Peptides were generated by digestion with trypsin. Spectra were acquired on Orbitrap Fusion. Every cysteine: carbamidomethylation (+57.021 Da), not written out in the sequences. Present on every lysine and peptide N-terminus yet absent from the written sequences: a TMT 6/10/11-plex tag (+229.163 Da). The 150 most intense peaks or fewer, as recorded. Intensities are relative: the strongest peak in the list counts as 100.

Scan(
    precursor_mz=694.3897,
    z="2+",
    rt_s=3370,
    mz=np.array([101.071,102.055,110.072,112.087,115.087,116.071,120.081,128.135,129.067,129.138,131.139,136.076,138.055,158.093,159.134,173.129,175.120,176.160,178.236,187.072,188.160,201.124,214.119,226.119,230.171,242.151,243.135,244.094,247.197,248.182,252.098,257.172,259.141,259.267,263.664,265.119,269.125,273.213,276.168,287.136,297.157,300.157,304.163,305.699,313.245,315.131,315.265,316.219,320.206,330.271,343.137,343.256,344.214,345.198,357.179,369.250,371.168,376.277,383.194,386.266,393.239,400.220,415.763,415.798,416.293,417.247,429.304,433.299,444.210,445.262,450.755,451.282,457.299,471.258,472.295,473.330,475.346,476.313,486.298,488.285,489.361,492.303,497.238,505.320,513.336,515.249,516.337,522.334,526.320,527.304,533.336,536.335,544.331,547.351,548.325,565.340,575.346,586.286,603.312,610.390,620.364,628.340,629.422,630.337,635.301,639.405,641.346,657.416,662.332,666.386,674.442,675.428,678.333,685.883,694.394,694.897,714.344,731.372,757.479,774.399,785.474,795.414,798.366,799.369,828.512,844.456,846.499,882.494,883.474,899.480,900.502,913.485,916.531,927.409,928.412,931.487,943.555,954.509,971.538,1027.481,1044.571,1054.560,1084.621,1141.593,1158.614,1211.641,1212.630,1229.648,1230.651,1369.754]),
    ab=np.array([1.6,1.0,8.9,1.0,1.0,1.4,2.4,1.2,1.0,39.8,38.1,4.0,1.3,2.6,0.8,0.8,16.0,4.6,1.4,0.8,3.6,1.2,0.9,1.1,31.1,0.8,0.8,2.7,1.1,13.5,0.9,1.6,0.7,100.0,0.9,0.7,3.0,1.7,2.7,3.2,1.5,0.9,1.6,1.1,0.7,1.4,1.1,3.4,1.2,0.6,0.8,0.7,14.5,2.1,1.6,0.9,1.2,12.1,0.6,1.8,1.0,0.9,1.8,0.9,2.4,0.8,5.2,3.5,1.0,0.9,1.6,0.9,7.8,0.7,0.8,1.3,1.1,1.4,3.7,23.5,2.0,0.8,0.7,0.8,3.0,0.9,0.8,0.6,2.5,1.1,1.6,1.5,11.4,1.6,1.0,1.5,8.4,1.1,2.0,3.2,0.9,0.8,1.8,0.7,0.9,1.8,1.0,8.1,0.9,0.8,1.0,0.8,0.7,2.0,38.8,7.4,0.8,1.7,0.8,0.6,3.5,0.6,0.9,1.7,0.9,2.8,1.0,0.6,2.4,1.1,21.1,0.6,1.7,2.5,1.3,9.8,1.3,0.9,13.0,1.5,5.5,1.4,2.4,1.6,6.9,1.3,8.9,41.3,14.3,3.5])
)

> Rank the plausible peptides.
NISLQDAIER (prob. 0.99)

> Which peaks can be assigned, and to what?
101.071 -> immonium Q | 102.055 -> immonium E | 112.087 -> immonium R-17 | 128.135 -> tag reporter | 129.138 -> tag reporter | 131.139 -> tag reporter | 158.093 -> y1-17 | 175.120 -> y1 | 230.171 -> cleaved tag | 287.136 -> y2-17 | 300.157 -> DAI internal | 304.163 -> y2 | 315.131 -> QDA internal | 316.219 -> a1 | 344.214 -> b1 | 357.179 -> LQD internal | 400.220 -> y3-17 | 417.247 -> y3 | 429.304 -> a2 | 444.210 -> SLQD internal | 457.299 -> b2 | 471.258 -> y4-17 | 488.285 -> y4 | 516.337 -> a3 | 526.320 -> b3-18 | 527.304 -> b3-17 | 544.331 -> b3 | 586.286 -> y5-17 | 603.312 -> y5 | 629.422 -> a4 | 639.405 -> b4-18 | 657.416 -> b4 | 685.883 -> p-17^2 | 694.394 -> p^2 | 694.897 -> p^2 isotope | 714.344 -> y6-17 | 731.372 -> y6 | 757.479 -> a5 | 785.474 -> b5 | 844.456 -> y7 | 882.494 -> b6-18 | 883.474 -> b6-17 | 900.502 -> b6 | 913.485 -> y8-18 | 931.487 -> y8 | 954.509 -> b7-17 | 971.538 -> b7 | 1044.571 -> y9 | 1084.621 -> b8

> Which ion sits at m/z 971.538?
It is b7 at m/z 971.538: the first 7 residues (NISLQDA), charge 1+.

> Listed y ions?
y1, y2, y3, y4, y5, y6, y7, y8 and y9.

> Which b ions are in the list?
b1, b2, b3, b4, b5, b6, b7 and b8.

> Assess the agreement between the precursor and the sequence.
A theoretical m/z of 694.3908 puts the error at -1.5 ppm.